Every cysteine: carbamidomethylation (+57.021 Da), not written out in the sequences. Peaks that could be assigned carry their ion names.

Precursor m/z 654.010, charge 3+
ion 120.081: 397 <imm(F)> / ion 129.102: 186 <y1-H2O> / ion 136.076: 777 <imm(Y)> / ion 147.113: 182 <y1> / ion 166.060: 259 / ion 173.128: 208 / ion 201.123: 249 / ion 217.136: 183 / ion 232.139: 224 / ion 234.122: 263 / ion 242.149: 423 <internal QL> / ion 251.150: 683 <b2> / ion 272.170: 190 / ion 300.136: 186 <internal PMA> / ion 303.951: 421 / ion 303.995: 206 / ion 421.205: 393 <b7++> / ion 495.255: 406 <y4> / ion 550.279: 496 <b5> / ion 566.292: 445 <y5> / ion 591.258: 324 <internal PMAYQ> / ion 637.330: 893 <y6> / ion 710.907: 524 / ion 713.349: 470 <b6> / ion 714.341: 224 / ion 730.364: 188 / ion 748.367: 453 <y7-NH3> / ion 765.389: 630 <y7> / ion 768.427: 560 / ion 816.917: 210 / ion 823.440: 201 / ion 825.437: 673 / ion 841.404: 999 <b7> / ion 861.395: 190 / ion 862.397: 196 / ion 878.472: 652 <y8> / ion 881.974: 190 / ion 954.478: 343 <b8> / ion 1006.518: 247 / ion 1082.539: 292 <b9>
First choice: IHPMAYQLQLQAASNFK (very strong, 99%)
Modified residues: none
Molecular formula: C89H138N24O24S
Share of listed intensity explained: 63%
Bonds covered: 11 of 16
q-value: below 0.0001
Protein: Casein kinase II subunit beta (CSNK2B, P67870)
Position in protein: 192-208
Stretches of unproven order: I1-H2, P3-A5, S14-F16

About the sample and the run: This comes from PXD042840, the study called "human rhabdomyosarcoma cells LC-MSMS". The origin of the sample is Homo sapiens. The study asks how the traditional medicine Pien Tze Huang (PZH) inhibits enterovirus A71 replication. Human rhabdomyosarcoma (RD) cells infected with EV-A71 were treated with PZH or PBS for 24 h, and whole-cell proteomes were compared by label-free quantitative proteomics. The proteins had been digested by trypsin. The instrument was Q Exactive HF, and the fragmentation method was HCD.